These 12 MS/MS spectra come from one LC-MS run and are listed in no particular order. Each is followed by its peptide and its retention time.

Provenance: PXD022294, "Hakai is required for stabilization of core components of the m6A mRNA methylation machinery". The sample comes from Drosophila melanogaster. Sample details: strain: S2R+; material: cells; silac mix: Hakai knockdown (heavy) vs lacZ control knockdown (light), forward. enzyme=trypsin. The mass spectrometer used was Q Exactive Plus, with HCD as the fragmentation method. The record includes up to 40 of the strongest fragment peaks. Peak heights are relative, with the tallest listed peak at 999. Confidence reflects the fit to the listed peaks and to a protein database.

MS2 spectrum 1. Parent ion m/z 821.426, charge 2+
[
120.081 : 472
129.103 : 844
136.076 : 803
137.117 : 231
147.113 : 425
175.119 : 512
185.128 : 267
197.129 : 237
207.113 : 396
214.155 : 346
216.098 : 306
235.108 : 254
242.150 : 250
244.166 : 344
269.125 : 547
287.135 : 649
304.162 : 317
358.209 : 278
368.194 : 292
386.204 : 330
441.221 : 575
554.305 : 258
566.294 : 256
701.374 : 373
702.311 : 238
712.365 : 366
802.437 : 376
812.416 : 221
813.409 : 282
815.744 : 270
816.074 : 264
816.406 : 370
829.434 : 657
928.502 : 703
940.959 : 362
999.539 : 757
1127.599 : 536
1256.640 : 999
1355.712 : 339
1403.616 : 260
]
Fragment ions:
1256.640,y10
999.539,y8
928.502,y7
829.434,y6
287.135,b4
441.221,y3
269.125,b4-H2O
1127.599,y9
175.119,y1
120.081,imm. F
701.374,y5
1355.712,y11
386.204,b5
304.162,y2
216.098,b3
368.194,b5-H2O
813.409,b9
358.209,a5
554.305,y4
812.416,p-H2O²⁺
Assignment: GGTAVEQAVQFIHER
How sure: very high
Recorded at 98.5 min

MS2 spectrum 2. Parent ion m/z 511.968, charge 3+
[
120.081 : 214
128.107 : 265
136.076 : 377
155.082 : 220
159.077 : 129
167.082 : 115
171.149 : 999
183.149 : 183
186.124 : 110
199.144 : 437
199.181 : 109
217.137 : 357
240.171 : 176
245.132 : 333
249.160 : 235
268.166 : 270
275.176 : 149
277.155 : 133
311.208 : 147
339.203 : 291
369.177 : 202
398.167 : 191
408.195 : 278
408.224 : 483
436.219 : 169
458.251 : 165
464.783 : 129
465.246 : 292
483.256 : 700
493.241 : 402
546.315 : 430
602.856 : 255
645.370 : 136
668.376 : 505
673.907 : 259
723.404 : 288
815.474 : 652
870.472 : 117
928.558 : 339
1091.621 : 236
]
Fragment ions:
171.149,a2
815.474,y7
668.376,y11²⁺
199.144,b2
546.315,y9²⁺
136.076,imm. Y
928.558,y8
408.195,internal MLY
602.856,y10²⁺
1091.621,y9
645.370,y5
464.783,y8²⁺
Assignment: VVMLYLGLDNIRK
How sure: very high
Recorded at 114.0 min

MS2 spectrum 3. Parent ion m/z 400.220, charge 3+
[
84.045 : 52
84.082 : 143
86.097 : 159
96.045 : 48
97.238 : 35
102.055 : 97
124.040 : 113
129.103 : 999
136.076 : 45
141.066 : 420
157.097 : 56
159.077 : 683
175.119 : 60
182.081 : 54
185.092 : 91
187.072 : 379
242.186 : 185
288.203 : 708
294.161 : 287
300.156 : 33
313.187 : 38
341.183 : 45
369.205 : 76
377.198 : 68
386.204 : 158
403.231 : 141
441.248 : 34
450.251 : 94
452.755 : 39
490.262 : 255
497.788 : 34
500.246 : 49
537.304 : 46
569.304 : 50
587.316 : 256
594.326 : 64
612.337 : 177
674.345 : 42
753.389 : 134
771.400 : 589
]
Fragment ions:
288.203,y2
159.077,a2
771.400,y7
187.072,b2
294.161,y5²⁺
587.316,y5
490.262,y4
242.186,internal LK
612.337,b6
86.097,imm. L/I
386.204,y7²⁺
84.082,imm. K-NH3
403.231,y3
753.389,y7-H2O
102.055,imm. E
450.251,y8²⁺
185.092,internal PS
377.198,y7-H2O²⁺
594.326,b6-H2O
175.119,y1
157.097,internal PS-CO
84.045,imm. E-H2O
569.304,y5-H2O
674.345,y6
313.187,internal KPS
497.788,y9-H2O²⁺
441.248,y8-H2O²⁺
300.156,b3
Assignment: GELKPSPSDLR
How sure: very high
Recorded at 39.2 min

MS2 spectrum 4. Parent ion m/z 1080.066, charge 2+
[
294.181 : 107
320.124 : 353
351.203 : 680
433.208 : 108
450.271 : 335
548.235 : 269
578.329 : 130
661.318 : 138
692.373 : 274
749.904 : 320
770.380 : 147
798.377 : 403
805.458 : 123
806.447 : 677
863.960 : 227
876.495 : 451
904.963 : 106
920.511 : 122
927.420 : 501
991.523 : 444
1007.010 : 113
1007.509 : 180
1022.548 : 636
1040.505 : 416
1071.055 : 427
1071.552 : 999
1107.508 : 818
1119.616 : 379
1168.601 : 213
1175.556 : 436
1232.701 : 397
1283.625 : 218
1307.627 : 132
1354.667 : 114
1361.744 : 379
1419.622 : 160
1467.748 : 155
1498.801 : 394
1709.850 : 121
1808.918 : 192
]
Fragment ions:
1071.552,p-NH3²⁺
351.203,y3
806.447,y14²⁺
1022.548,y18²⁺
927.420,b8
876.495,y8
991.523,y9
1071.055,p-H2O²⁺
1040.505,b9
798.377,b7
1232.701,y11
1498.801,y13
1119.616,y10
1361.744,y12
320.124,b3
450.271,y4
749.904,y13²⁺
692.373,y6
548.235,b5
863.960,y15²⁺
1283.625,b11
1168.601,b10
1808.918,b16
1007.509,b18²⁺ iso1
1467.748,b13
770.380,a7
661.318,b6
578.329,y5
805.458,y7
1709.850,b15
1354.667,b12
1007.010,b18²⁺
433.208,b4
294.181,y2
904.963,b16²⁺
Assignment: DGFIDLHELKDALNQVGFK
How sure: very high
Recorded at 151.5 min

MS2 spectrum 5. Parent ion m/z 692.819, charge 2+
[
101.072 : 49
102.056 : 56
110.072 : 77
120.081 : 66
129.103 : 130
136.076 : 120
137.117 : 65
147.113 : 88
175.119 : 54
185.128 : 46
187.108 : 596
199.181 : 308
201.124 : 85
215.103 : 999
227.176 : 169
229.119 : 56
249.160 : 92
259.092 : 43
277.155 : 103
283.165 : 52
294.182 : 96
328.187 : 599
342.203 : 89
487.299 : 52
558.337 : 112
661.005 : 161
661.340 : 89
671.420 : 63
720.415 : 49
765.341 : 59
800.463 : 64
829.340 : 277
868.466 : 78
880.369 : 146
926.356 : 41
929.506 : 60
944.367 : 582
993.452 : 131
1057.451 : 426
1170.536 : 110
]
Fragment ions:
215.103,b2
328.187,b3
187.108,a2
944.367,y8
1057.451,y9
199.181,internal II-CO
829.340,y7
227.176,internal II
880.369,y8-CH4SO
993.452,y9-CH4SO
129.103,y1-H2O
1170.536,y10
277.155,y2-NH3
294.182,y2
342.203,internal IID
147.113,y1
201.124,internal ID-CO
120.081,imm. F
765.341,y7-CH4SO
229.119,internal ID
102.056,imm. E
926.356,y8-H2O
Assignment: DVIIDGSM(+15.99)EDFK
How sure: very high
Recorded at 79.2 min

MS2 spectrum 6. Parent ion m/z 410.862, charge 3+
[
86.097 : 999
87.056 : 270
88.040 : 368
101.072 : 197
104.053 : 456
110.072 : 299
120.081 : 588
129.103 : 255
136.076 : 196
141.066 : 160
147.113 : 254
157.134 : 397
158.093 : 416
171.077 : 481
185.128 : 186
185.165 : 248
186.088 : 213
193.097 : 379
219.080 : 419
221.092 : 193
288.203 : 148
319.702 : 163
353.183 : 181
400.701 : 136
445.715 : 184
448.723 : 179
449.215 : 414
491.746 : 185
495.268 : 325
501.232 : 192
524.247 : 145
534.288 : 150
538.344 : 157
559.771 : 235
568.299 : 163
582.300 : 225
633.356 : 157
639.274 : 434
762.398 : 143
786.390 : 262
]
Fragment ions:
120.081,imm. F
104.053,imm. M
158.093,a2
449.215,y8-NH3²⁺
495.268,y4
110.072,imm. H
87.056,a1
786.390,y7
129.103,y1-H2O
147.113,y1
582.300,y5
186.088,b2
101.072,imm. Q
448.723,y8-H2O²⁺
Assignment: NAMQGFSPNHK
How sure: very high
Recorded at 29.6 min

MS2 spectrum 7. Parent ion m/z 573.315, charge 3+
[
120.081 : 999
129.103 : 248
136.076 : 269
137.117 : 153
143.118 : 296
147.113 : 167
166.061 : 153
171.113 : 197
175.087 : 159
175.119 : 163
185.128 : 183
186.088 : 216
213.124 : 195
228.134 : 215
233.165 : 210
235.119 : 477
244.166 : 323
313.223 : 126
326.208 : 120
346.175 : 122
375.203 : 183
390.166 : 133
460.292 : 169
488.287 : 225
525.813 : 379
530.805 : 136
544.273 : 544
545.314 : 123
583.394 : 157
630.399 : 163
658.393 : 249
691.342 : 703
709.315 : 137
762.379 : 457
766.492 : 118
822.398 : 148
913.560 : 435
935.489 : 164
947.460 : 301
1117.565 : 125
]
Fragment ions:
120.081,imm. F
691.342,y6
544.273,y5
762.379,y7
244.166,y2
947.460,y9
143.118,a2
658.393,b7
129.103,y1-H2O
488.287,b5
186.088,internal GQ
228.134,b3
171.113,b2
375.203,internal GGIF
460.292,a5
147.113,y1
630.399,a7
1117.565,y11
346.175,y6²⁺
Assignment: IGGIFIGIGQAFGDQPK
How sure: very high
Recorded at 141.5 min

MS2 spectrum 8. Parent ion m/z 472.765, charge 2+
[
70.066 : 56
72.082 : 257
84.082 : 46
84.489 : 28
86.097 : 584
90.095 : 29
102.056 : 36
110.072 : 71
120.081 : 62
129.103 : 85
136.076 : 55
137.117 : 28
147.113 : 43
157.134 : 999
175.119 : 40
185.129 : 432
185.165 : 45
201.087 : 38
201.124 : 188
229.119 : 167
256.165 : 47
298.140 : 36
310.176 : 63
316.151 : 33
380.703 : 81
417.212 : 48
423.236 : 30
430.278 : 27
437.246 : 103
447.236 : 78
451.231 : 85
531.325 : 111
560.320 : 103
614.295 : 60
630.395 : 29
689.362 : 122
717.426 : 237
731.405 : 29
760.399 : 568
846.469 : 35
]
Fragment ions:
157.134,a2
86.097,imm. L/I
760.399,y6
185.129,b2
689.362,y5
437.246,y7²⁺
560.320,y4
129.103,y1-H2O
451.231,internal AELH
380.703,y6²⁺
447.236,y3
110.072,imm. H
310.176,y2
136.076,imm. Y
256.165,b3
84.082,imm. K-NH3
147.113,y1
201.087,internal AE
102.056,imm. E
Assignment: ALAELHYK
How sure: very high
Recorded at 40.0 min

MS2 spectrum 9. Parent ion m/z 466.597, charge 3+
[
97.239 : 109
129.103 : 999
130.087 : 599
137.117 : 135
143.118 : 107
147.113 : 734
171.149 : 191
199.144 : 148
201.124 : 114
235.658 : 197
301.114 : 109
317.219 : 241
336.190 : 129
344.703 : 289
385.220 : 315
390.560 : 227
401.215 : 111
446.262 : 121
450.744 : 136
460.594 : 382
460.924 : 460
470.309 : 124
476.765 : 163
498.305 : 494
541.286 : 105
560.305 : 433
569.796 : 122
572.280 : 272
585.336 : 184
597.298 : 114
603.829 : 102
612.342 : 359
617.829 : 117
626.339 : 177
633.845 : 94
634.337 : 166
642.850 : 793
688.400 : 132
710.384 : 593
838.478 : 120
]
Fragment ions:
129.103,y1-H2O
642.850,y11²⁺
147.113,y1
130.087,y1-NH3
710.384,b6
498.305,b4
460.924,p-NH3³⁺
560.305,y5
460.594,p-H2O³⁺
385.220,b3
344.703,y6²⁺
317.219,y3
390.560,y10³⁺
585.336,y10²⁺
626.339,b11²⁺
634.337,y11-NH3²⁺
476.765,b8²⁺
450.744,y8²⁺
688.400,y6
336.190,y6-NH3²⁺
470.309,a4
569.796,b10²⁺
446.262,y4
838.478,b7
617.829,b11-NH3²⁺
201.124,a2
301.114,internal NEG
541.286,b9²⁺
633.845,y11-H2O²⁺
Assignment: LDRIPDKNEGIK
How sure: very high
Recorded at 31.5 min

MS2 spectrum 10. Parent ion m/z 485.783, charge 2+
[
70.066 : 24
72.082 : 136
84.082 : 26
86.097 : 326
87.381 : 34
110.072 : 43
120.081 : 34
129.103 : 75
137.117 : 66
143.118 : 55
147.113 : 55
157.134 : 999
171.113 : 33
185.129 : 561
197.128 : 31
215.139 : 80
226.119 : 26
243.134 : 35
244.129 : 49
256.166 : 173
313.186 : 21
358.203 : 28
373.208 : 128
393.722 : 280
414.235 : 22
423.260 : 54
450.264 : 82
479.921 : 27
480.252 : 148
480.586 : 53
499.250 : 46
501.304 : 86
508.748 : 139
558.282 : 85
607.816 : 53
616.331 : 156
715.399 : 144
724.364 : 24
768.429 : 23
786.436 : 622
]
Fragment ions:
157.134,a2
786.436,y7
185.129,b2
86.097,imm. L/I
393.722,y7²⁺
256.166,b3
616.331,y5
715.399,y6
72.082,imm. V
373.208,y3
501.304,y4
450.264,y8²⁺
129.103,y1-H2O
147.113,y1
143.118,internal AV-CO
244.129,internal DK
171.113,internal AV
358.203,y6²⁺
84.082,imm. K-NH3
70.066,imm. P
768.429,y7-H2O
414.235,internal AVDK
Assignment: AIAVDKPEK
How sure: very high
Recorded at 19.2 min

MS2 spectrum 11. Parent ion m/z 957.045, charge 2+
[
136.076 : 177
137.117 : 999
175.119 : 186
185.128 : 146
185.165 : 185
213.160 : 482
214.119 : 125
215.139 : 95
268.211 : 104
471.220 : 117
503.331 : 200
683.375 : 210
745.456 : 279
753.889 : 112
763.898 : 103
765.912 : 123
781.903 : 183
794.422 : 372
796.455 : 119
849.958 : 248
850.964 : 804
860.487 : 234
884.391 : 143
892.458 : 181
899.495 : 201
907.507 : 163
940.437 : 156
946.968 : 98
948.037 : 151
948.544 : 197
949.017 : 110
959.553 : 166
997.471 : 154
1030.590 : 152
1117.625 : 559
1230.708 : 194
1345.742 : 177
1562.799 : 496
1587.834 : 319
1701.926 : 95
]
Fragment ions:
850.964,y16²⁺
1117.625,y10
213.160,b2
794.422,y15²⁺
1587.834,y15
745.456,y6
860.487,y7
683.375,b7
503.331,y4
948.544,p-H2O²⁺ iso1
1230.708,y11
185.165,a2
1345.742,y12
959.553,y8
907.507,y17²⁺
1030.590,y9
948.037,p-H2O²⁺
765.912,y14²⁺
796.455,b8
Assignment: VLIGGQDISAVDLESLRK
How sure: very high
Recorded at 114.4 min

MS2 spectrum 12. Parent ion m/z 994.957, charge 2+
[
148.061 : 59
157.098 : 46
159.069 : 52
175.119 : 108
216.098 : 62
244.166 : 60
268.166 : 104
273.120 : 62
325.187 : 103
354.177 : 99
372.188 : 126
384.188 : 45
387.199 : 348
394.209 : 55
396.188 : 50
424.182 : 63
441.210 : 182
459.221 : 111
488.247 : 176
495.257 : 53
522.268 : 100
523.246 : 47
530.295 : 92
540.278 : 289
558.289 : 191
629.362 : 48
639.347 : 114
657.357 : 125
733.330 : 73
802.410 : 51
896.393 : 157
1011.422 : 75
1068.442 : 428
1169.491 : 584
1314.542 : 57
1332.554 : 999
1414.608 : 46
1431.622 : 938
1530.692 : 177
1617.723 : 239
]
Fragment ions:
1332.554,y11
1431.622,y12
1169.491,y10
1068.442,y9
387.199,y3
540.278,b6-H2O
1617.723,y14
558.289,b6
441.210,b5-H2O
1530.692,y13
488.247,y4
896.393,y7
372.188,b4
657.357,b7
639.347,b7-H2O
459.221,b5
175.119,y1
354.177,b4-H2O
530.295,a6
1011.422,y8
733.330,y6
216.098,internal SQ
273.120,y2-NH3
1314.542,y11-H2O
802.410,b8-H2O
629.362,a7
157.098,b2
1414.608,y12-NH3
Assignment: VGSQSVVYTGDYNMTPDR
How sure: very high
Recorded at 79.3 min